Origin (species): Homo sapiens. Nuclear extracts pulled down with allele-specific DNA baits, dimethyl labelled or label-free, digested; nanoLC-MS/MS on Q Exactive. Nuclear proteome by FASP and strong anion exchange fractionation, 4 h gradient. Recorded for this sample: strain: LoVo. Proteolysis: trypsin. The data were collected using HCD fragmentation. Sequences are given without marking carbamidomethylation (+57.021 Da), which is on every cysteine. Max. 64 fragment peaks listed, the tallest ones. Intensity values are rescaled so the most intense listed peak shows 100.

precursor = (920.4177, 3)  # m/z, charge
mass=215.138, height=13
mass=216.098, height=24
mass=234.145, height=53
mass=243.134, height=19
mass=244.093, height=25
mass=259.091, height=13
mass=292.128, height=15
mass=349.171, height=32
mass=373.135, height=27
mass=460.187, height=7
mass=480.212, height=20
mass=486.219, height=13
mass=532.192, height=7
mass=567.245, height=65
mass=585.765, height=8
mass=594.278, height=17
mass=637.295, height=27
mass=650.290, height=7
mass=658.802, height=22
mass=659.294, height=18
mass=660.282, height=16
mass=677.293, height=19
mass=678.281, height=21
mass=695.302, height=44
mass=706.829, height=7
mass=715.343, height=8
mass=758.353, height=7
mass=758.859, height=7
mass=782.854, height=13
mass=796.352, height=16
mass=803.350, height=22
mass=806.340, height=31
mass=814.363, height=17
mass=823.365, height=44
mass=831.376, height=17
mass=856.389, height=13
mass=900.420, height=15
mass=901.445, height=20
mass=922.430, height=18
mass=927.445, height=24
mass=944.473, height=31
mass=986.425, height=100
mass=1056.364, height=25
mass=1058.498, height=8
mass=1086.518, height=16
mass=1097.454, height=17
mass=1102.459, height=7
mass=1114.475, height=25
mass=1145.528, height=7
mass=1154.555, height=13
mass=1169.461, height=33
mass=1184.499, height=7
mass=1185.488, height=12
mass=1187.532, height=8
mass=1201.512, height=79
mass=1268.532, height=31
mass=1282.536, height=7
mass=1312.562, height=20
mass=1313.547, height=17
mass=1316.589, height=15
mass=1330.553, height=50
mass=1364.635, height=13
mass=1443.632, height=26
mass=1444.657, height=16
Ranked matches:
1) [Carbamyl]-TGEEDKKINEELESQYQQSMDSK	80%
2) TGEEDKK[Carbamyl]INEELESQYQQSMDSK	20%
Protein match: Small acidic protein (SMAP, O00193) | Protein positions: 69-91 | Neutral mass: 2758.231 Da
Fragment annotation (best match):
| m/z | ion |
|---|---|
| 986.43 | y8 |
| 1201.51 | y10 |
| 567.25 | y5 |
| 234.15 | y2 |
| 1330.55 | y11 |
| 695.30 | y6 |
| 823.37 | y7 |
| 349.17 | y3 |
| 806.34 | y7-NH3 |
| 944.47 | b8 |
| 373.14 | int. NEE |
| 1443.63 | y12 |
| 244.09 | int. NE |
| 1114.48 | y9 |
| 216.10 | int. SQ |
| 927.45 | b8-NH3 |
| 658.80 | b11²⁺ |
| 678.28 | y6-NH3 |
| 480.21 | y4 |
| 1312.56 | y11-H2O |
| 677.29 | y6-H2O |
| 243.13 | int. EL |
| 1097.45 | y9-NH3 |
| 594.28 | b10²⁺ |
| 831.38 | b7 |
| 814.36 | b7-NH3 |
| 1313.55 | y11-NH3 |
| 292.13 | int. QY |
| 1316.59 | b11 |
| 259.09 | int. EE |
| 486.22 | int. INEE |
| 215.14 | int. EL-CO |
| 715.34 | b12²⁺ |
| 1058.50 | b9 |
| 585.77 | b10-NH3²⁺ |
| 1184.50 | y10-NH3 |
| 650.29 | b11-NH3²⁺ |
| 706.83 | b12-NH3²⁺ |